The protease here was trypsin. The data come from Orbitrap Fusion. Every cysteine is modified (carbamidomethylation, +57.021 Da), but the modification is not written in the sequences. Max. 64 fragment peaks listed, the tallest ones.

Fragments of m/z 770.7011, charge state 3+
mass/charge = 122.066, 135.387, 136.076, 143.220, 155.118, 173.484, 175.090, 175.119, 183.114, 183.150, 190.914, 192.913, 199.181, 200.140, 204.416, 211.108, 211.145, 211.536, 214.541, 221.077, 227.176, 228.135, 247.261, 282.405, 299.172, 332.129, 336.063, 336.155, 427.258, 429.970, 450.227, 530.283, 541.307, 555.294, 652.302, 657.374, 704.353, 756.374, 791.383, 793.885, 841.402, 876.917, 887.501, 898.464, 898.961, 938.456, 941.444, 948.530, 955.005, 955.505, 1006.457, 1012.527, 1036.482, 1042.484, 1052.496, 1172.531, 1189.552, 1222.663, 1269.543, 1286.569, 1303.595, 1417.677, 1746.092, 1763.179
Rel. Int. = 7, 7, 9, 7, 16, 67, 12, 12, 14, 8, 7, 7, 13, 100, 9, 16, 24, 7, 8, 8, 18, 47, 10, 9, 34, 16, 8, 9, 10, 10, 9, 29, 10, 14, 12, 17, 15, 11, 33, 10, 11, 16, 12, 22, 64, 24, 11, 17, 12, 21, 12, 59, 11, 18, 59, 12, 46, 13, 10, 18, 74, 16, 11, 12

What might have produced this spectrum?
1. NLAMEATYINHNFSQQCLR: very strong, 99%

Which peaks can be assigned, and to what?
y1	175.119
y5	704.353
y6	791.383
y7	938.456
y8	1052.496
y9	1189.552
y10	1303.595
y10^2	652.302
y16^2	1006.457
b2	228.135
b3	299.172
y9-NH3	1172.531
y10-NH3	1286.569
b2-NH3	211.108
a2	200.140
internal AME	332.129
internal ATY	336.155
immonium Y	136.076